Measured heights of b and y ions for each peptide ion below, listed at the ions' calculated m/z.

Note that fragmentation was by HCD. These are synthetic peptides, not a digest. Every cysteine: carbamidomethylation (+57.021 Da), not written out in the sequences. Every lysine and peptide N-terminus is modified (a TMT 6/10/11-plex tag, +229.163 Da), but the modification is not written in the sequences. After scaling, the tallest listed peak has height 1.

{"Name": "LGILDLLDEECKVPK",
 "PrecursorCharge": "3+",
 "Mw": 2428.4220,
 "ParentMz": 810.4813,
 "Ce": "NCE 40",
 "mz": [343.254,376.276,400.276,465.331,473.328,513.360,545.346,572.397,609.868,626.444,674.389,731.902,741.471,788.444,844.987,854.555,902.500,929.523,959.042,967.639,979.058,1044.095,1082.666,1211.708,1218.728,1340.751,1347.771,1462.798,1500.782],
 "intensity": [0.19,0.22,0.29,0.03,1.00,0.28,0.09,0.11,0.06,0.09,0.17,0.07,0.53,0.03,0.10,0.15,0.05,0.12,0.05,0.09,0.06,0.04,0.19,0.05,0.03,0.05,0.03,0.05,0.02],
 "annotation": ["b1","y1","b2","y4 2+","y2","b3","y5 2+","y3","y6 2+","b4","y7 2+","y8 2+","b5","y9 2+","y10 2+","b6","y11 2+","b12 2+","y12 2+","b7","b13 2+","y14 2+","b8","b9","y6","b10","y7","y8","b11"]}

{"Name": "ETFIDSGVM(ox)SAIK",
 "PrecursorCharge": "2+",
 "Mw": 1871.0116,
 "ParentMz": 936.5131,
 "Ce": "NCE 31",
 "mz": [359.213,376.276,460.260,489.360,560.397,607.329,647.429,720.413,794.464,835.440,922.472,979.493,1037.586,1078.562,1152.613,1383.666,1496.750],
 "intensity": [0.31,1.00,0.23,0.15,0.15,0.38,0.15,0.31,0.15,0.77,0.15,0.15,0.23,0.23,0.15,0.08,0.08],
 "annotation": ["b1","y1","b2","y2","y3","b3","y4","b4","y5","b5","b6","b7","y8","b8","y9","b11","b12"]}

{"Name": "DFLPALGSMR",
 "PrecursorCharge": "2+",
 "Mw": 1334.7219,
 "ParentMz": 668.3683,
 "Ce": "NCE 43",
 "mz": [175.119,306.159,345.197,393.191,450.213,492.266,563.297,605.350,634.334,702.402,731.387,773.440,844.471,886.524,943.545,991.539,1030.577],
 "intensity": [0.61,0.07,1.00,0.05,0.10,0.74,0.06,0.69,0.04,0.09,0.39,0.32,0.08,0.05,0.03,0.29,0.02],
 "annotation": ["y1","y2","b1","y3","y4","b2","y5","b3","y6","b4","y7","b5","y8","b6","b7","y9","b8"]}

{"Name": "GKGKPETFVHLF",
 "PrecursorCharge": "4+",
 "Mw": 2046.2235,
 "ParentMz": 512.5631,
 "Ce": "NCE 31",
 "mz": [166.086,279.170,416.229,428.946,462.629,511.652,544.674,590.361,766.974,816.508],
 "intensity": [0.02,0.09,0.02,0.03,0.05,0.28,1.00,0.41,0.07,0.17],
 "annotation": ["y1","y2","y3","b6 3+","b7 3+","b8 3+","b9 3+","b10 3+","b8 2+","b9 2+"]}

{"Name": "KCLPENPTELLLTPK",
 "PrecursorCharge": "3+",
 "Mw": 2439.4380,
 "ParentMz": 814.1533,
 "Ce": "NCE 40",
 "mz": [237.168,294.218,374.233,376.276,430.775,457.318,473.328,479.301,543.823,574.376,587.428,600.844,649.371,687.460,699.894,747.459,764.416,800.544,820.958,860.543,913.628,1042.671,1086.638,1200.681,1527.824],
 "intensity": [0.04,0.02,0.12,0.32,0.24,0.01,1.00,0.03,0.25,0.25,0.08,0.57,0.09,0.17,0.18,0.10,0.33,0.09,0.08,0.17,0.04,0.01,0.08,0.19,0.01],
 "annotation": ["y2 2+","b1 2+","b2 2+","y1","b3 2+","y6 2+","y2","b4 2+","b5 2+","y3","b1","b6 2+","b7 2+","y4","b8 2+","b2","b9 2+","y5","b10 2+","b3","y6","y7","b5","b6","b9"]}

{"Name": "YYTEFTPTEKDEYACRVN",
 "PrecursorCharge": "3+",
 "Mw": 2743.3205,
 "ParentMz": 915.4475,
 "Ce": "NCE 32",
 "mz": [133.061,232.129,388.230,393.234,548.261,556.297,619.298,657.345,692.348,756.869,782.361,786.387,807.393,855.920,859.956,906.443,911.404,917.469,933.456,979.978,981.990,1026.431,1034.503,1044.499,1063.522,1095.023,1099.041,1176.554,1361.646],
 "intensity": [0.06,0.06,0.08,0.65,0.12,0.29,0.11,0.15,0.53,0.06,0.37,0.61,0.05,0.76,0.20,0.33,0.70,1.00,0.33,0.31,0.32,0.10,0.38,0.11,0.17,0.18,0.18,0.30,0.06],
 "annotation": ["y1","y2","y3","b1","y4","b2","y5","b3","y9 2+","y10 2+","y6","b4","y11 2+","y12 2+","b10 2+","y13 2+","y7","b11 2+","b5","y14 2+","b12 2+","y8","b6","y15 2+","b13 2+","y16 2+","b14 2+","y17 2+","b9"]}

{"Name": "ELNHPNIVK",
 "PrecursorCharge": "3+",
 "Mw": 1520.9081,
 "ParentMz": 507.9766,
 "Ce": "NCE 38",
 "mz": [359.213,362.203,376.276,400.266,410.729,467.751,472.297,475.344,524.293,573.827,586.340,588.428,702.471,723.399,799.524],
 "intensity": [0.17,0.16,0.70,0.13,0.02,0.22,0.23,0.76,0.03,0.02,1.00,0.35,0.28,0.37,0.17],
 "annotation": ["b1","b4 2+","y1","y5 2+","b5 2+","b6 2+","b2","y2","b7 2+","b8 2+","b3","y3","y4","b4","y5"]}

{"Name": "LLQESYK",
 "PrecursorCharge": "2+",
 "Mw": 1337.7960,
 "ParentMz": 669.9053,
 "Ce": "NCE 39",
 "mz": [343.254,376.276,456.338,539.339,584.397,626.371,713.440,755.414,800.472,883.472,963.535,996.556],
 "intensity": [1.00,0.46,0.47,0.20,0.28,0.37,0.23,0.22,0.14,0.18,0.04,0.25],
 "annotation": ["b1","y1","b2","y2","b3","y3","b4","y4","b5","y5","b6","y6"]}

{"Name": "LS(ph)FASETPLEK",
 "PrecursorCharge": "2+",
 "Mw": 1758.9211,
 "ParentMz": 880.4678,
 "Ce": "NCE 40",
 "mz": [343.254,376.276,505.318,510.253,618.402,715.455,728.358,816.503,945.545,1032.578,1103.615,1250.683],
 "intensity": [0.63,0.94,0.35,0.04,0.10,1.00,0.05,0.25,0.04,0.15,0.08,0.05],
 "annotation": ["b1","y1","y2","b2","y3","y4","b4","y5","y6","y7","y8","y9"]}

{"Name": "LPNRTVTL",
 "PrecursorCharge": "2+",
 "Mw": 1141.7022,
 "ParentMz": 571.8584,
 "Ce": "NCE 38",
 "mz": [132.102,233.150,332.218,343.254,355.729,400.735,406.253,440.307,455.787,506.311,554.350,589.367,703.410,710.451,800.462,910.567],
 "intensity": [0.09,0.33,0.02,0.92,0.23,0.02,0.16,0.02,0.15,0.20,0.14,0.04,0.02,0.01,1.00,0.03],
 "annotation": ["y1","y2","y3","b1","b4 2+","y7 2+","b5 2+","b2","b6 2+","b7 2+","b3","y5","y6","b4","y7","b6"]}

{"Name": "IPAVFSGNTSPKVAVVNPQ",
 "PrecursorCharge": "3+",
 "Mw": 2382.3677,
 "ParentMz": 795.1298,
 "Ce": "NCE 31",
 "mz": [147.076,244.129,343.254,358.172,511.344,610.413,757.481,829.488,844.513,879.022,901.534,914.540,964.074,1013.609,1015.577,1070.630,1203.657],
 "intensity": [0.13,1.00,0.25,0.11,0.02,0.11,0.08,0.06,0.04,0.12,0.03,0.25,0.36,0.28,0.02,0.49,0.03],
 "annotation": ["y1","y2","b1","y3","b3","b4","b5","b12 2+","b6","b13 2+","b7","b14 2+","b15 2+","b16 2+","b8","b17 2+","b10"]}

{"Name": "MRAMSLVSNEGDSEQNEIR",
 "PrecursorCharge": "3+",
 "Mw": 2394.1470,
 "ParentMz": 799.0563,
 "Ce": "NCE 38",
 "mz": [175.119,259.160,288.203,294.678,360.198,361.211,403.714,417.246,460.256,509.791,517.312,531.289,553.307,610.328,659.347,674.849,703.360,719.389,760.874,788.390,806.421,875.422,919.505,1018.574,1047.470,1176.513,1219.649,1290.556,1377.588],
 "intensity": [1.00,0.28,0.69,0.07,0.12,0.17,0.58,0.14,0.33,0.21,0.10,0.19,0.11,0.18,0.28,0.10,0.14,0.09,0.10,0.26,0.33,0.62,0.26,0.11,0.32,0.07,0.06,0.07,0.12],
 "annotation": ["y1","b2 2+","y2","b3 2+","b4 2+","b1","b5 2+","y3","b6 2+","b7 2+","b2","y4","b8 2+","b9 2+","y5","b10 2+","b11 2+","b4","b12 2+","y6","b5","y7","b6","b7","y9","y10","b9","y11","y12"]}

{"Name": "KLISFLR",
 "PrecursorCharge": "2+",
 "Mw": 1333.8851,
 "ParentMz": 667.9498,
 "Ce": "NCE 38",
 "mz": [175.119,288.203,435.271,450.818,522.303,524.352,580.894,587.428,635.388,700.512,748.472,813.596,900.628,1047.697],
 "intensity": [1.00,0.07,0.06,0.36,0.10,0.49,0.41,0.21,0.08,0.15,0.15,0.16,0.12,0.15],
 "annotation": ["y1","y2","y3","b4 2+","y4","b5 2+","b6 2+","b1","y5","b2","y6","b3","b4","b5"]}

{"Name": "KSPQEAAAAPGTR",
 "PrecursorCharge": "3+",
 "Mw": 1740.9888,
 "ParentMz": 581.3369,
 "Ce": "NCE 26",
 "mz": [175.119,337.734,430.241,450.289,514.811,534.775,550.329,572.315,585.848,587.428,621.366,643.352,656.885,714.389,733.922,784.446,843.432,1068.543],
 "intensity": [0.33,0.27,0.13,0.20,0.67,0.13,0.33,0.13,0.53,0.07,0.40,0.27,1.00,0.33,0.13,0.27,0.13,0.13],
 "annotation": ["y1","b2 2+","y4","b4 2+","b5 2+","y11 2+","b6 2+","y6","b7 2+","b1","b8 2+","y7","b9 2+","y8","b11 2+","b12 2+","y9","y11"]}